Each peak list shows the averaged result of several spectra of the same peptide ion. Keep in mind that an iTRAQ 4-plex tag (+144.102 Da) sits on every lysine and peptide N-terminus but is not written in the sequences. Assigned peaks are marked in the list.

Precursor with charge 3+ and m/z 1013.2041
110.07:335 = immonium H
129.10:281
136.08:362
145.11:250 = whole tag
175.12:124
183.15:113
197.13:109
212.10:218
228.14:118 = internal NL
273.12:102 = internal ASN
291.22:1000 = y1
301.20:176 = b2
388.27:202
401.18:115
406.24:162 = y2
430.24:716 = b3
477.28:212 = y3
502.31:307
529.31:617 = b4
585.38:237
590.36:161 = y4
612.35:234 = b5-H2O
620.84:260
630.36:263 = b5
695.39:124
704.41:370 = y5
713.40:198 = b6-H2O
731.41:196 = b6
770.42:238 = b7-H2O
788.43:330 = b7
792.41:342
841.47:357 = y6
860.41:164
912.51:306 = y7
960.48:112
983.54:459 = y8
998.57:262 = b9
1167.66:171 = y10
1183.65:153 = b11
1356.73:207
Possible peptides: {"GVEVTTGPLGQGASNAVGMAIAAHNLADK": "very strong"}
Modifications: only the fixed ones; Residues whose order the peaks leave open: G1-V2, P8-L9, G10-Q11, G12-M19, A20-I21

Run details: The biological material was derived from Plasmodium falciparum. Peptide fragmentation: HCD.